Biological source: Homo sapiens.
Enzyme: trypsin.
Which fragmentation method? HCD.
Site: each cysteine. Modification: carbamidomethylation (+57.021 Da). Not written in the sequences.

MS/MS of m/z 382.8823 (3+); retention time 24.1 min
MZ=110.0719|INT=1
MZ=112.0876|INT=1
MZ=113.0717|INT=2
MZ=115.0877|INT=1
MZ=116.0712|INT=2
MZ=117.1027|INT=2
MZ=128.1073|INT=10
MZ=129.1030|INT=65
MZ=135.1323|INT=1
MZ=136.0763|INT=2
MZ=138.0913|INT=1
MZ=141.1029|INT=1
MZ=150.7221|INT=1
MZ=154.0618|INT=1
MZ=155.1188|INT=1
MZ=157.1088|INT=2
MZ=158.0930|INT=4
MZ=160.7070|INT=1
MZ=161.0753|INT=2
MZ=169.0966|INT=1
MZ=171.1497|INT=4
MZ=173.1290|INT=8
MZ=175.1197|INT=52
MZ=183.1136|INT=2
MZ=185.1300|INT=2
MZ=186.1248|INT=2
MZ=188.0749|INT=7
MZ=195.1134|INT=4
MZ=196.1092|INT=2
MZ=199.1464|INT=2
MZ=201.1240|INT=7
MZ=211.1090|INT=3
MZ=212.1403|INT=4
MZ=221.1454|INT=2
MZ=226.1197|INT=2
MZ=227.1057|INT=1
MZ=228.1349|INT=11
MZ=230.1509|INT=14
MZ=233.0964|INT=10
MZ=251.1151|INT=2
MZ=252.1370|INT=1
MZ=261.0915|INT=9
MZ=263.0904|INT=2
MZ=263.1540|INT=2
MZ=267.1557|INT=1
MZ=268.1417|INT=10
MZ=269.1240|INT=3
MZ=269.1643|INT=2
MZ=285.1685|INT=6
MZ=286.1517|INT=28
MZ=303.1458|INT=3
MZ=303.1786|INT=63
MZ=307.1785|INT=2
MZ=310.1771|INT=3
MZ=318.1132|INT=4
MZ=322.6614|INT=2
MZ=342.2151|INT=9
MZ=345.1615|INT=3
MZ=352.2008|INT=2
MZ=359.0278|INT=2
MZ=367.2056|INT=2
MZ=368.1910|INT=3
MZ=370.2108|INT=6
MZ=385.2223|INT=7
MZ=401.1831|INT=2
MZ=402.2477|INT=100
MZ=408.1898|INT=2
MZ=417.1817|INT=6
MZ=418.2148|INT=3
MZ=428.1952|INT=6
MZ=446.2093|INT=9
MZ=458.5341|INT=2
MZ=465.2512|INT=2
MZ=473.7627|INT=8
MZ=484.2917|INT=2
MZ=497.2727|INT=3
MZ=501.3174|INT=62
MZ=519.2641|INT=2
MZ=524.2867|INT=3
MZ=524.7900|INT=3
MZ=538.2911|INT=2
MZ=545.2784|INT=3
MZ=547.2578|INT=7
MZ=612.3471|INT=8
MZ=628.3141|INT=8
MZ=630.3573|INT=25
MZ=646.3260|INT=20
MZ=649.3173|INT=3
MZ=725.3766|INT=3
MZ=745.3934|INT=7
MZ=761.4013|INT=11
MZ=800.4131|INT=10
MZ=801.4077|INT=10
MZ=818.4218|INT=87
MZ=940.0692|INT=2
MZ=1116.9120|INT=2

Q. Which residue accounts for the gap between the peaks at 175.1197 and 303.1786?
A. A gap of 128.0589 fits glutamine (Q), residue mass 128.0586.

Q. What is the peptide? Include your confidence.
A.
1. VTKGMEVVQR 99%

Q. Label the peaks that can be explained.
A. 112.0876 [R-NH3 immonium] | 157.1088 [y1-H2O] | 158.0930 [y1-NH3] | 171.1497 [int. VV-CO] | 173.1290 [a2] | 175.1197 [y1] | 183.1136 [b2-H2O] | 186.1248 [int. KG] | 199.1464 [int. VV] | 201.1240 [b2] | 212.1403 [int. TK-H2O] | 228.1349 [int. VQ] | 230.1509 [int. TK] | 233.0964 [int. ME-CO] | 261.0915 [int. ME] | 285.1685 [y2-H2O] | 286.1517 [y2-NH3] | 303.1786 [y2] | 318.1132 [int. GME] | 385.2223 [y3-NH3] | 402.2477 [y3] | 417.1817 [int. GMEV] | 418.2148 [int. TKGM] | 446.2093 [int. KGME] | 465.2512 [y8-NH3++] | 473.7627 [y8++] | 484.2917 [y4-NH3] | 501.3174 [y4] | 524.2867 [y9++] | 524.7900 [y9++ isotope] | 612.3471 [y5-H2O] | 628.3141 [b6-H2O] | 630.3573 [y5] | 646.3260 [b6] | 745.3934 [b7] | 761.4013 [y6] | 800.4131 [y7-H2O] | 818.4218 [y7]

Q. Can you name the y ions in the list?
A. y1, y2, y3, y4, y5, y6, y7, y8 and y9.

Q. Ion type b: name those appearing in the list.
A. b2, b6 and b7.